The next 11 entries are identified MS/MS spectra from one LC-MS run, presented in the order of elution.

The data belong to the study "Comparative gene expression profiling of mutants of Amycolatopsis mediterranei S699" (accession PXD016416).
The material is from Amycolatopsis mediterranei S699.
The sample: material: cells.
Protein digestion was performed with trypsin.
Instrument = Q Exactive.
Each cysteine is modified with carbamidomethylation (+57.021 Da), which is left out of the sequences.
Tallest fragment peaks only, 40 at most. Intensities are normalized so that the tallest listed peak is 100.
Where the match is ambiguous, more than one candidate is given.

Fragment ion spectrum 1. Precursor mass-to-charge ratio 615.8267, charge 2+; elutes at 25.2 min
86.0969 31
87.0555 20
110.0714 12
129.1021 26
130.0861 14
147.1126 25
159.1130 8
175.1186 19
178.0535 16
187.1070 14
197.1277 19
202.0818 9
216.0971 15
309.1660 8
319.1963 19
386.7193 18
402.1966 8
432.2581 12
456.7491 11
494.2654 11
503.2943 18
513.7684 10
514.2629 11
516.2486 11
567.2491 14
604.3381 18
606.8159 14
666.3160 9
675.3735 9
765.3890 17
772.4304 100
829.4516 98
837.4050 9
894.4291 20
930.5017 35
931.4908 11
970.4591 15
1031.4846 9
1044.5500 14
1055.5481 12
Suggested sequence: VSNTGPATATGVR - 99%
Chemical formula: C50H87N17O19
Explained intensity: 60%
Assigned peaks:
* 175.1186 = y(1)
* 432.2581 = y(4)
* 503.2943 = y(5)
* 604.3381 = y(6)
* 675.3735 = y(7)
* 772.4304 = y(8)
* 386.7193 = y(8)(2+)
* 829.4516 = y(9)
* 930.5017 = y(10)
* 1044.5500 = y(11)
* 187.1070 = b(2)
* 402.1966 = b(4)
* 456.7491 = y(10)-18(2+)
* 513.7684 = y(11)-18(2+)
* 514.2629 = y(11)-17(2+)
* 159.1130 = a(2)
* 606.8159 = prec-18(2+)
* 202.0818 = internal SN
* 216.0971 = internal NT
* 87.0555 = Imm-N

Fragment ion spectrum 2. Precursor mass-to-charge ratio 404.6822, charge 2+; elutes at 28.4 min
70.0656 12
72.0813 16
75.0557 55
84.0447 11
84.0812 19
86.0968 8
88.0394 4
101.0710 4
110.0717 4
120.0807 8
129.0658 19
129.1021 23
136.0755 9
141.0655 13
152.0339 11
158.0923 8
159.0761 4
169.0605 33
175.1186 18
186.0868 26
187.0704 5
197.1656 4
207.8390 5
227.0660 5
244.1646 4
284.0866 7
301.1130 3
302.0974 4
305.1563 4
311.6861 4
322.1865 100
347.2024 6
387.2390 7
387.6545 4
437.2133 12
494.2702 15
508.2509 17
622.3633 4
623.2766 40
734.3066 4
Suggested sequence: GQDADFR - 99%
Chemical formula: C33H49N11O13
Explained intensity: 56%
Assigned peaks:
* 175.1186 = y(1)
* 322.1865 = y(2)
* 437.2133 = y(3)
* 508.2509 = y(4)
* 623.2766 = y(5)
* 186.0868 = b(2)
* 301.1130 = b(3)
* 305.1563 = y(2)-17
* 734.3066 = y(6)-17
* 169.0605 = b(2)-17
* 284.0866 = b(3)-17
* 158.0923 = a(2)
* 159.0761 = internal DA-28
* 187.0704 = internal DA
* 302.0974 = internal DAD
* 84.0447 = Imm-Q-17
* 88.0394 = Imm-D
* 101.0710 = Imm-Q
* 120.0807 = Imm-F

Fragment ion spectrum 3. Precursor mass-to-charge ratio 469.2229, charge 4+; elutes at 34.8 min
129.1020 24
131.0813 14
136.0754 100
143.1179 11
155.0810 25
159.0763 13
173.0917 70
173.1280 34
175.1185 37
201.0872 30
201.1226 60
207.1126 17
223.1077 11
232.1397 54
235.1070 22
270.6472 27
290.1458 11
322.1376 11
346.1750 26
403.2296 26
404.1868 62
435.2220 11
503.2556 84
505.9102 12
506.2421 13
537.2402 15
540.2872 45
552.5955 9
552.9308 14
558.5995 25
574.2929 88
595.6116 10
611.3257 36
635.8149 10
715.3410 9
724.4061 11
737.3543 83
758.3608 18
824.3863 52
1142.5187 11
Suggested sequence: AEGTSGTKEECLAHIDR - 99%
Chemical formula: C75H124N24O30S
Explained intensity: 31%
Assigned peaks:
* 175.1185 = y(1)
* 290.1458 = y(2)
* 403.2296 = y(3)
* 540.2872 = y(4)
* 270.6472 = y(4)(2+)
* 611.3257 = y(5)
* 724.4061 = y(6)
* 1142.5187 = y(9)
* 635.8149 = y(10)(2+)
* 758.3608 = y(13)(2+)
* 505.9102 = y(13)(3+)
* 558.5995 = y(15)(3+)
* 201.0872 = b(2)
* 173.0917 = a(2)
* 506.2421 = y(13)(3+)+i

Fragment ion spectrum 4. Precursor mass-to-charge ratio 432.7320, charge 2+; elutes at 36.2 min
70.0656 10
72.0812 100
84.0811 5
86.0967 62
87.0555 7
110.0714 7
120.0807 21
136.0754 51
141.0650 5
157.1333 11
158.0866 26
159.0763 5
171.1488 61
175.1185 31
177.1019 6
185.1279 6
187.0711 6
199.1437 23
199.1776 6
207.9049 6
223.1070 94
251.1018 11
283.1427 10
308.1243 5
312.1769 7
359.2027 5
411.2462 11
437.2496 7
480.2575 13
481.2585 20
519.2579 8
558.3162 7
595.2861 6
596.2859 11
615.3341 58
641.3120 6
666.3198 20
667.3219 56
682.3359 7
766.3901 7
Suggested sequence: VVADAFSR - 99%
Chemical formula: C38H61N11O12
Explained intensity: 33%
Assigned peaks:
* 175.1185 = y(1)
* 480.2575 = y(4)
* 595.2861 = y(5)
* 666.3198 = y(6)
* 199.1437 = b(2)
* 171.1488 = a(2)
* 72.0812 = Imm-V
* 120.0807 = Imm-F
Likely also present: SYGFVHR (2+), giving b(2) 251.1018, b(3) 308.1243, y(2) 312.1769, y(3) 411.2462, y(4) 558.3162, y(5) 615.3341

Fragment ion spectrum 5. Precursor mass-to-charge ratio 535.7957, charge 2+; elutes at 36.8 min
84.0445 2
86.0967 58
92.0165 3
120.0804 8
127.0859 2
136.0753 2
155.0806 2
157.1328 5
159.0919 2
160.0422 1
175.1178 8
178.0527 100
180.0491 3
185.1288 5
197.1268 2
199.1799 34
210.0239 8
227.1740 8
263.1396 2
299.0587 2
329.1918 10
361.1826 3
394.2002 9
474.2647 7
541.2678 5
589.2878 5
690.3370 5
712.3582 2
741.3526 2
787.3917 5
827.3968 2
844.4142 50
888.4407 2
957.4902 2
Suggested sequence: IIGPTDLADR - 99%
Chemical formula: C46H79N13O16
Explained intensity: 57%
Assigned peaks:
* 175.1178 = y(1)
* 361.1826 = y(3)
* 474.2647 = y(4)
* 589.2878 = y(5)
* 690.3370 = y(6)
* 787.3917 = y(7)
* 394.2002 = y(7)(2+)
* 844.4142 = y(8)
* 957.4902 = y(9)
* 227.1740 = b(2)
* 827.3968 = y(8)-17
* 199.1799 = a(2)
* 127.0859 = internal GP-28
* 155.0806 = internal GP
* 157.1328 = internal LA-28
* 185.1288 = internal LA
* 86.0967 = Imm-L/I

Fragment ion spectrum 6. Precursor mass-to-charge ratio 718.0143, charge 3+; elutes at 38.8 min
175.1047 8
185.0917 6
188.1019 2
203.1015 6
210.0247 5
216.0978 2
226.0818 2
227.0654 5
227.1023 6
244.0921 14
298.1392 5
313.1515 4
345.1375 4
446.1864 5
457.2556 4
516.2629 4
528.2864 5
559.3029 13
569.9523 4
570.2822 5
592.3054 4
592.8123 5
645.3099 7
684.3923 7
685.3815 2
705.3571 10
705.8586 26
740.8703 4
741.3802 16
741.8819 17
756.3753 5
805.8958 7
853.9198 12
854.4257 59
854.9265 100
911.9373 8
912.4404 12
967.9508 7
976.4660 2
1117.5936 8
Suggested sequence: TTQDPEAPEGVDLDRPNAAR - 90%
Chemical formula: C88H142N28O35
Explained intensity: 18%
Assigned peaks:
* 528.2864 = y(5)
* 684.3923 = y(6)
* 592.3054 = y(11)(2+)
* 705.3571 = y(13)(2+)
* 740.8703 = y(14)(2+)
* 853.9198 = y(16)(2+)
* 203.1015 = b(2)
* 446.1864 = b(4)
* 185.0917 = b(2)-18
* 313.1515 = b(3)-18
* 175.1047 = a(2)
* 592.8123 = y(11)(2+)+i

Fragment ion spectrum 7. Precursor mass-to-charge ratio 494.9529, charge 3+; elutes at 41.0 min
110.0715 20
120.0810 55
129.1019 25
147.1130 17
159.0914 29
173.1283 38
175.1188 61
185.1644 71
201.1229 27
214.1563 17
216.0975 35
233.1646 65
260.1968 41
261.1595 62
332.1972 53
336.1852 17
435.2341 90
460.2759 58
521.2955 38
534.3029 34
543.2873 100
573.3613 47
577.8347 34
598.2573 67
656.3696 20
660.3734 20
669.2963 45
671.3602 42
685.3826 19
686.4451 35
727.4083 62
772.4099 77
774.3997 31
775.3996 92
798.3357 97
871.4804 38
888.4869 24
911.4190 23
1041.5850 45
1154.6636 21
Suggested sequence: LSQLGLVTHVPYR - 99%
Chemical formula: C68H111N19O18
Explained intensity: 34%
Assigned peaks:
* 175.1188 = y(1)
* 435.2341 = y(3)
* 534.3029 = y(4)
* 671.3602 = y(5)
* 336.1852 = y(5)(2+)
* 772.4099 = y(6)
* 871.4804 = y(7)
* 1041.5850 = y(9)
* 521.2955 = y(9)(2+)
* 1154.6636 = y(10)
* 577.8347 = y(10)(2+)
* 685.3826 = y(12)(2+)
* 201.1229 = b(2)
* 173.1283 = a(2)
* 110.0715 = Imm-H
Likely also present: NRPDDAELLAELK (3+), giving y(1) 147.1130, y(2) 260.1968, y(4) 460.2759, y(5) 573.3613, b(5) 598.2573, b(6) 669.2963, y(6) 686.4451, b(7) 798.3357, b(8) 911.4190

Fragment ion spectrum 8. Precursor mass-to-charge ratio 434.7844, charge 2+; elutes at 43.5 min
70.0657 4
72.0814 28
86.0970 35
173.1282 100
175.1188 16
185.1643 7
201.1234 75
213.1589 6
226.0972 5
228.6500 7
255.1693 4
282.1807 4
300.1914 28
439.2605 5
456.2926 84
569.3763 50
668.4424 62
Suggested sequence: SLVLPALR - 99%
Chemical formula: C40H73N11O10
Explained intensity: 97%
Assigned peaks:
* 175.1188 = y(1)
* 456.2926 = y(4)
* 228.6500 = y(4)(2+)
* 569.3763 = y(5)
* 668.4424 = y(6)
* 201.1234 = b(2)
* 300.1914 = b(3)
* 282.1807 = b(3)-18
* 173.1282 = a(2)
* 185.1643 = internal LV-28
* 213.1589 = internal LV
* 70.0657 = Imm-P
* 72.0814 = Imm-V
* 86.0970 = Imm-L/I

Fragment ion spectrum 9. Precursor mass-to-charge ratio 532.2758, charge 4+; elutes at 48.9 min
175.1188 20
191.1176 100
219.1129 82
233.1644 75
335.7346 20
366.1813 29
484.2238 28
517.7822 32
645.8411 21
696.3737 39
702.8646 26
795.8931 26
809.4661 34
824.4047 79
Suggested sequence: FAFLGADNGSISHLVLHGDR - 99%
Chemical formula: C95H144N28O28
Explained intensity: 79%
Assigned peaks:
* 175.1188 = y(1)
* 484.2238 = y(4)
* 696.3737 = y(6)
* 809.4661 = y(7)
* 645.8411 = y(12)(2+)
* 702.8646 = y(13)(2+)
* 795.8931 = y(15)(2+)
* 824.4047 = y(16)(2+)
* 219.1129 = b(2)
* 366.1813 = b(3)
* 191.1176 = a(2)

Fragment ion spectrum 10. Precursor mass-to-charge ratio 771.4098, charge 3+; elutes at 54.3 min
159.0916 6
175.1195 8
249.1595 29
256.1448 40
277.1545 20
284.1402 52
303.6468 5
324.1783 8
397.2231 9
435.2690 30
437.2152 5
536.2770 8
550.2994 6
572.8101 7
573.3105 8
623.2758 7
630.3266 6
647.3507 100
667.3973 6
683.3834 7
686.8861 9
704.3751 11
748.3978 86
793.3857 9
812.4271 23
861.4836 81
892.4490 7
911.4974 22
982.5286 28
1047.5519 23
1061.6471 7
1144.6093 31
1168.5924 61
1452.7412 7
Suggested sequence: YLVAVHEVAGEPWLTPDLFR - 99%
Chemical formula: C110H162N26O29
Explained intensity: 90%
Assigned peaks:
* 175.1195 = y(1)
* 435.2690 = y(3)
* 550.2994 = y(4)
* 647.3507 = y(5)
* 324.1783 = y(5)(2+)
* 748.3978 = y(6)
* 861.4836 = y(7)
* 1047.5519 = y(8)
* 1144.6093 = y(9)
* 572.8101 = y(9)(2+)
* 277.1545 = b(2)
* 683.3834 = b(6)
* 812.4271 = b(7)
* 911.4974 = b(8)
* 982.5286 = b(9)
* 1168.5924 = b(11)
* 630.3266 = y(5)-17
* 249.1595 = a(2)
* 256.1448 = internal PW-28
* 284.1402 = internal PW
* 397.2231 = internal PWL
* 437.2152 = internal AVHE
* 159.0916 = Imm-W
* 573.3105 = y(9)(2+)+i

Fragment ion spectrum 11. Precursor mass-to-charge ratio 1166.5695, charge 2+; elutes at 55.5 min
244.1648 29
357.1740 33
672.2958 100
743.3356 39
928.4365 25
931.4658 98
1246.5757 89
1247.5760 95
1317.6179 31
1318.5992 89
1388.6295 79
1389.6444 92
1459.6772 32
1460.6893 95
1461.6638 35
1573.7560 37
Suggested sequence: QDLFNAALAAAGEEPSTEATTPK - 90%
Chemical formula: C100H158N26O38
Explained intensity: 72%
Assigned peaks:
* 244.1648 = y(2)
* 931.4658 = y(9)
* 1246.5757 = y(12)
* 1317.6179 = y(13)
* 1388.6295 = y(14)
* 1459.6772 = y(15)
* 357.1740 = b(3)
* 672.2958 = b(6)-17
* 743.3356 = b(7)-17
* 1247.5760 = y(12)+i
* 1389.6444 = y(14)+i